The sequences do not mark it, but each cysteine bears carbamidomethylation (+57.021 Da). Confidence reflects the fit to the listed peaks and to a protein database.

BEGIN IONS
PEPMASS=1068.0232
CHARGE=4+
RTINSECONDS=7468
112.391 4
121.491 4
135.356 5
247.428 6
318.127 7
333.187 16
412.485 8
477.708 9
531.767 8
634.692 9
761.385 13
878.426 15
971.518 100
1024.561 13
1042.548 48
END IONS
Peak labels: 318.127: b3 | 333.187: y3 | 761.385: y7 | 971.518: y9 | 1024.561: y10-H2O | 1042.548: y10
Assignment: TTDVTGVVHLPEGTEM(ox)VM(ox)PGDNVEMTVELIAPIAIEDGTR
Assignment confidence: outside chance, 20%
Could also be: TTDVTGVVHLPEGTEM(ox)VMPGDNVEM(ox)TVELIAPIAIEDGTR - outside chance, 20%; TTDVTGVVHLPEGTEMVM(ox)PGDNVEM(ox)TVELIAPIAIEDGTR - outside chance, 20%
Too few site-determining ions to place the modification firmly.
Measured neutral mass: 4268.064 Da

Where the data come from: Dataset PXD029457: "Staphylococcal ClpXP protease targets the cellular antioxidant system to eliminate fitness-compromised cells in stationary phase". This one is from Staphylococcus aureus. Peptides were produced with trypsin as the protease. Data acquired on Orbitrap Fusion Lumos.